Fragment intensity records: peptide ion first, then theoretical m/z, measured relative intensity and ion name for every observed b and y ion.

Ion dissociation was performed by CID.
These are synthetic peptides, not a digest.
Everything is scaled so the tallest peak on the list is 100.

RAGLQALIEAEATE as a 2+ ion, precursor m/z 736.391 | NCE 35
228.1455, 1 "b2"
249.1081, 12 "y2"
285.1670, 1 "b3"
320.1452, 7 "y3"
355.7190, 1 "b7(2+)"
398.2510, 2 "b4"
412.2610, 1 "b8(2+)"
449.1878, 6 "y4"
476.7823, 4 "b9(2+)"
512.3009, 9 "b10(2+)"
520.2249, 12 "y5"
526.3096, 8 "b5"
597.3467, 17 "b6"
612.3408, 58 "b12(2+)"
649.2675, 43 "y6"
662.8646, 100 "b13(2+)"
710.4308, 31 "b7"
762.3516, 16 "y7"
823.5148, 79 "b8"
875.4357, 4 "y8"
946.4728, 3 "y9"
952.5574, 33 "b9"
1023.5945, 33 "b10"
1074.5314, 2 "y10"
1152.6372, 47 "b11"
1187.6154, 1 "y11"
1223.6743, 45 "b12"
1244.6368, 1 "y12"
1324.7219, 2 "b13"

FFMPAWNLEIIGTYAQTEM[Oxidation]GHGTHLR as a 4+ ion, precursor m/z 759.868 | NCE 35
288.2030, 13 "y2"
295.1441, 30 "b2"
385.5172, 2 "y10(3+)"
389.2094, 2 "y7(2+)"
425.2619, 2 "y3"
426.1846, 17 "b3"
428.2034, 4 "y11(3+)"
462.7271, 1 "y8(2+)"
506.2369, 6 "y13(3+)"
523.2374, 7 "b4"
526.3096, 1 "y4"
527.2484, 8 "y9(2+)"
558.9266, 9 "y15(3+)"
577.7722, 6 "y10(2+)"
583.3311, 10 "y5"
594.2745, 8 "b5"
596.6213, 33 "y16(3+)"
634.3160, 31 "y17(3+)"
641.8015, 16 "y11(2+)"
720.3900, 16 "y6"
777.4114, 5 "y7"
780.3538, 21 "b6"
809.3755, 31 "y14(2+)"
815.0656, 3 "y21(3+)"
837.8863, 87 "y15(2+)"
838.7446, 100 "y22(3+)"
894.3967, 66 "b7"
894.4283, 66 "y16(2+)"
924.4468, 3 "y8"
950.9703, 32 "y17(2+)"
963.7985, 7 "y25(3+)"
1015.4916, 18 "y18(2+)"
1053.4894, 2 "y9"
1072.0337, 3 "y19(2+)"
1136.5233, 18 "b9"
1154.5371, 5 "y10"
1222.0948, 10 "y21(2+)"
1249.6074, 29 "b10"
1256.0773, 9 "b22(2+)"
1257.6134, 7 "y22(2+)"
1306.6011, 1 "b23(2+)"
1353.6328, 4 "y12"
1362.6915, 2 "b11"
1371.6599, 3 "y24(2+)"
1375.1305, 3 "b24(2+)"
1520.7606, 1 "b13"

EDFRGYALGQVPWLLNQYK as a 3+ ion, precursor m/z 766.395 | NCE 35
219.6210, 1 "y3(2+)"
245.0768, 1 "b2"
303.1375, 1 "b5(2+)"
310.1761, 3 "y2"
333.1845, 1 "y5(2+)"
392.1452, 1 "b3"
420.1878, 1 "b7(2+)"
438.2347, 2 "y3"
476.7298, 2 "b8(2+)"
482.7662, 1 "y7(2+)"
505.2405, 3 "b9(2+)"
531.2925, 90 "y8(2+)"
548.2463, 3 "b4"
552.2776, 13 "y4"
569.2698, 27 "b10(2+)"
580.8268, 8 "y9(2+)"
605.2678, 27 "b5"
618.8040, 59 "b11(2+)"
644.8561, 4 "y10(2+)"
665.3617, 13 "y5"
667.3304, 6 "b12(2+)"
673.3668, 8 "y11(2+)"
729.9088, 6 "y12(2+)"
760.3701, 1 "b13(2+)"
778.4457, 9 "y6"
816.9121, 17 "b14(2+)"
839.3682, 3 "b7"
873.4541, 22 "b15(2+)"
875.4698, 2 "y15(2+)"
952.4523, 7 "b8"
953.5203, 4 "y16(2+)"
964.5251, 6 "y7"
994.5049, 9 "b17(2+)"
1009.4738, 4 "b9"
1027.0546, 3 "y17(2+)"
1061.5779, 100 "y8"
1084.5680, 4 "y18(2+)"
1137.5323, 9 "b10"
1160.6462, 3 "y9"
1236.6007, 28 "b11"
1288.7048, 1 "y10"
1345.7263, 1 "y11"
1458.8103, 1 "y12"
1745.9010, 1 "b15"

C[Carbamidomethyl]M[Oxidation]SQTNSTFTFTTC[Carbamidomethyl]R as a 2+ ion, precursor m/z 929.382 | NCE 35
308.0733, 10 "b2"
335.1496, 9 "y2"
395.1053, 5 "b3"
436.1973, 31 "y3"
517.2422, 1 "y8(2+)"
523.1639, 13 "b4"
537.2449, 95 "y4"
624.2116, 10 "b5"
668.3035, 4 "y11(2+)"
684.3134, 73 "y5"
732.3328, 1 "y12(2+)"
738.2545, 15 "b6"
775.8488, 4 "y13(2+)"
785.3610, 100 "y6"
825.2866, 8 "b7"
849.3665, 3 "y14(2+)"
932.4294, 12 "y7"
1033.4772, 45 "y8"
1073.4027, 14 "b9"
1120.5092, 52 "y9"
1174.4503, 11 "b10"
1234.5521, 49 "y10"
1321.5188, 22 "b11"
1335.5997, 55 "y11"
1422.5664, 9 "b12"
1463.6583, 11 "y12"
1523.6141, 2 "b13"
1550.6904, 36 "y13"
1683.6448, 2 "b14"

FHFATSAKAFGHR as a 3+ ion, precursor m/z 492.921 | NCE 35
143.0709, 1 "b2(2+)"
175.1190, 6 "y1"
185.1033, 1 "y3(2+)"
252.1237, 1 "b4(2+)"
258.6375, 2 "y4(2+)"
285.1346, 49 "b2"
294.1561, 5 "y5(2+)"
312.1779, 2 "y2"
346.1635, 1 "b6(2+)"
358.2036, 3 "y6(2+)"
369.1993, 10 "y3"
393.7221, 2 "y7(2+)"
432.2030, 10 "b3"
437.2381, 4 "y8(2+)"
445.7296, 4 "b8(2+)"
481.2481, 69 "b9(2+)"
487.7620, 4 "y9(2+)"
503.2401, 2 "b4"
516.2678, 17 "y4"
523.2805, 22 "y10(2+)"
554.7823, 2 "b10(2+)"
583.2931, 1 "b11(2+)"
587.3049, 30 "y5"
596.8147, 100 "y11(2+)"
604.2878, 2 "b5"
651.8226, 7 "b12(2+)"
665.3442, 8 "y12(2+)"
691.3198, 2 "b6"
715.3998, 4 "y6"
762.3569, 6 "b7"
786.4370, 2 "y7"
873.4689, 1 "y8"
890.4519, 2 "b8"
961.4890, 1 "b9"
1045.5537, 1 "y10"
1108.5575, 1 "b10"
1165.5789, 1 "b11"

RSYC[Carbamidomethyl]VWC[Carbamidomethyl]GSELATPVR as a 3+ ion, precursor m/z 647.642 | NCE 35
186.1237, 1 "y3(2+)"
204.1055, 1 "b3(2+)"
236.6475, 1 "y4(2+)"
244.1404, 1 "b2"
272.1661, 1 "y5(2+)"
274.1874, 2 "y2"
284.1208, 1 "b4(2+)"
333.6550, 2 "b5(2+)"
371.2401, 28 "y3"
407.2037, 2 "b3"
426.6947, 5 "b6(2+)"
465.2562, 2 "y9(2+)"
472.2878, 57 "y4"
506.7100, 10 "b7(2+)"
535.2208, 12 "b8(2+)"
543.3250, 39 "y5"
545.2715, 7 "y10(2+)"
567.2344, 4 "b4"
578.7368, 6 "b9(2+)"
638.3112, 49 "y11(2+)"
643.2581, 1 "b10(2+)"
656.4090, 21 "y6"
666.3028, 20 "b5"
699.8001, 51 "b11(2+)"
735.3187, 100 "b12(2+)"
785.8425, 61 "b13(2+)"
834.3689, 3 "b14(2+)"
849.3923, 2 "y14(2+)"
852.3821, 7 "b6"
872.4836, 2 "y8"
883.9031, 11 "b15(2+)"
929.5051, 9 "y9"
1012.4128, 3 "b7"
1069.4342, 3 "b8"
1089.5358, 4 "y10"
1156.4663, 1 "b9"
1275.6150, 1 "y11"
1285.5089, 2 "b10"
1398.5929, 1 "b11"

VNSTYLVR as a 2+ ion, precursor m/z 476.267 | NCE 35
175.1190, 8 "y1"
214.1186, 34 "b2"
274.1874, 9 "y2"
301.1506, 7 "b3"
326.1949, 1 "y5(2+)"
369.7109, 1 "y6(2+)"
387.2714, 17 "y3"
402.1983, 3 "b4"
426.7323, 4 "y7(2+)"
550.3348, 36 "y4"
565.2617, 4 "b5"
651.3824, 21 "y5"
678.3457, 3 "b6"
738.4145, 100 "y6"
777.4141, 5 "b7"
852.4574, 11 "y7"

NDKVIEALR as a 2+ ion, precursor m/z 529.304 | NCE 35
175.1190, 3 "y1"
229.1239, 1 "b4(2+)"
230.0771, 3 "b2"
288.2030, 3 "y2"
301.1870, 1 "y5(2+)"
350.1872, 1 "b6(2+)"
358.1721, 11 "b3"
359.2401, 15 "y3"
385.7058, 1 "b7(2+)"
414.7687, 32 "y7(2+)"
442.2478, 1 "b8(2+)"
457.2405, 38 "b4"
472.2822, 11 "y8(2+)"
488.2827, 22 "y4"
570.3246, 5 "b5"
601.3668, 100 "y5"
699.3672, 8 "b6"
700.4352, 78 "y6"
770.4043, 4 "b7"
828.5302, 9 "y7"
883.4883, 4 "b8"
943.5571, 1 "y8"

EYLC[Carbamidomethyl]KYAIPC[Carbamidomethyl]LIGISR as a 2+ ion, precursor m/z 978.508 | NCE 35
293.1132, 1 "b2"
375.2350, 1 "y3"
406.1973, 1 "b3"
432.2565, 3 "y4"
458.2577, 1 "y8(2+)"
514.7997, 1 "y9(2+)"
521.2573, 1 "b8(2+)"
545.3406, 2 "y5"
550.3182, 1 "y10(2+)"
566.2279, 4 "b4"
631.8499, 1 "y11(2+)"
658.4246, 2 "y6"
694.3229, 2 "b5"
695.8974, 2 "y12(2+)"
706.3411, 3 "b11(2+)"
775.9127, 10 "y13(2+)"
791.3939, 2 "b13(2+)"
818.4553, 2 "y7"
832.4548, 6 "y14(2+)"
847.9359, 2 "b14(2+)"
857.3862, 9 "b6"
913.9864, 4 "y15(2+)"
915.5081, 100 "y8"
928.4233, 10 "b7"
1028.5922, 18 "y9"
1041.5073, 31 "b8"
1099.6293, 25 "y10"
1138.5602, 1 "b9"
1262.6925, 28 "y11"
1298.5908, 1 "b10"
1390.7875, 5 "y12"
1411.6748, 2 "b11"
1524.7589, 3 "b12"
1550.8181, 2 "y13"
1581.7804, 1 "b13"
1663.9022, 1 "y14"
1694.8645, 1 "b14"
1781.8965, 1 "b15"

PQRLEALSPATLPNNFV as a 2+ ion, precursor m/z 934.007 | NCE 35
265.1547, 1 "y2"
379.1976, 1 "y3"
382.2197, 2 "b3"
448.2534, 1 "b8(2+)"
493.2405, 1 "y4"
495.3038, 2 "b4"
496.7798, 1 "b9(2+)"
532.2984, 1 "b10(2+)"
582.8222, 1 "b11(2+)"
590.2933, 62 "y5"
624.3464, 9 "b5"
639.3643, 1 "b12(2+)"
695.3835, 6 "b6"
703.3774, 16 "y6"
744.9121, 1 "b14(2+)"
801.9335, 11 "b15(2+)"
804.4250, 5 "y7"
808.4676, 45 "b7"
821.4516, 1 "y15(2+)"
875.4622, 28 "y8"
875.4678, 28 "b16(2+)"
885.4809, 1 "y16(2+)"
895.4996, 40 "b8"
972.5149, 30 "y9"
992.5524, 1 "b9"
1059.5470, 25 "y10"
1063.5895, 12 "b10"
1164.6372, 16 "b11"
1172.6310, 7 "y11"
1243.6681, 3 "y12"
1277.7212, 100 "b12"
1372.7107, 1 "y13"
1374.7739, 1 "b13"
1485.7948, 1 "y14"
1488.8169, 2 "b14"
1602.8599, 1 "b15"
1641.8959, 1 "y15"
1749.9282, 1 "b16"
1769.9545, 1 "y16"